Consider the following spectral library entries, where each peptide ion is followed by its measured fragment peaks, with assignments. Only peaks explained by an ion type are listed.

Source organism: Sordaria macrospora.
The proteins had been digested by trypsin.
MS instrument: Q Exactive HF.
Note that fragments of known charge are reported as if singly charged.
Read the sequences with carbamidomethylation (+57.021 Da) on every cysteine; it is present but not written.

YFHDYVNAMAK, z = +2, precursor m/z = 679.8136
* 104.053;20 [imm M]
* 110.072;100 [imm H]
* 120.081;26 [imm F]
* 129.103;41 [y1-18]
* 130.087;29 [y1-17]
* 136.076;58 [imm Y]
* 147.113;45 [y1]
* 200.139;8 [y2-18]
* 218.150;33 [y2]
* 253.094;29 [HD internal]
* 283.145;23 [a2]
* 285.134;10 [FH internal]
* 349.190;10 [y3]
* 420.228;4 [y4]
* 430.186;4 [b3-18]
* 448.197;14 [b3]
* 515.222;3 [HDYV internal]
* 524.746;3 [y9^2]
* 534.275;3 [y5]
* 633.337;3 [y6]
* 796.402;13 [y7]
* 911.420;18 [y8]
* 1010.437;2 [b8]
* 1048.482;4 [y9]
Estimated confidence: secure

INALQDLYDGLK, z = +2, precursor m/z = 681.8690
* 101.072;6 [imm Q]
* 129.103;17 [y1-18]
* 130.087;13 [y1-17]
* 136.076;29 [imm Y]
* 147.113;26 [y1]
* 157.134;7 [AL-28 internal]
* 158.094;15 [NA-28 internal]
* 185.127;5 [AL internal]
* 186.088;16 [NA internal]
* 200.140;8 [a2]
* 211.108;25 [b2-17]
* 228.135;100 [b2]
* 244.094;4 [QD internal]
* 281.160;5 [b3-18]
* 282.146;5 [b3-17]
* 299.172;86 [b3]
* 317.218;29 [y3]
* 336.119;4 [YDG internal]
* 357.175;5 [LQD internal]
* 432.246;14 [y4]
* 595.309;16 [y5]
* 708.395;15 [y6]
* 823.420;21 [y7]
* 951.475;16 [y8]
Estimated confidence: secure

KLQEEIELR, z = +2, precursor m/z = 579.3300
* 84.045;5 [imm E-18]
* 84.082;100 [imm K-17]
* 86.097;20 [imm L/I]
* 101.072;3 [imm Q]
* 101.108;5 [a1]
* 129.113;4 [imm R]
* 158.093;2 [y1-17]
* 175.119;15 [y1]
* 224.177;4 [b2-18]
* 242.186;4 [b2]
* 288.204;25 [y2]
* 530.329;3 [y4]
* 659.369;3 [y5]
* 788.411;14 [y6]
* 898.459;3 [y7-18]
* 899.447;3 [y7-17]
* 916.476;19 [y7]
* 1029.543;13 [y8]
Estimated confidence: secure

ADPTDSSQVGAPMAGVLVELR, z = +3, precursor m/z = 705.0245
* 157.098;3 [VG internal]
* 158.093;5 [y1-17]
* 159.077;13 [a2]
* 171.113;14 [PT-28 internal]
* 175.119;33 [y1]
* 185.166;9 [VL-28 internal]
* 187.072;16 [b2]
* 198.089;3 [SQ-18 internal]
* 199.108;10 [PT internal]
* 200.140;3 [QV-28 internal]
* 201.106;69 [PM-28 internal]
* 213.160;5 [VL internal]
* 216.099;9 [SQ internal]
* 228.133;3 [QV internal]
* 229.101;48 [PM internal]
* 270.182;3 [GVL internal]
* 271.176;4 [y2-17]
* 288.204;55 [y2]
* 296.127;9 [DPT-18 internal]
* 300.138;31 [APM internal]
* 314.134;26 [DPT internal]
* 357.159;17 [GAPM internal]
* 385.172;3 [b4]
* 401.167;10 [PTDS internal]
* 417.247;23 [y3]
* 456.230;12 [PMAGV internal]
* 516.315;59 [y4]
* 542.809;3 [y10^2]
* 587.237;3 [b6]
* 616.258;16 [PTDSSQ internal]
* 629.399;80 [y5]
* 728.468;18 [y6]
* 784.316;3 [b8-18]
* 785.490;100 [y7]
* 802.328;11 [b8]
* 856.527;84 [y8]
* 901.391;4 [b9]
* 958.418;7 [b10]
* 987.568;22 [y9]
* 1029.445;13 [b11]
* 1084.621;65 [y10]
* 1212.675;14 [y12]
Estimated confidence: secure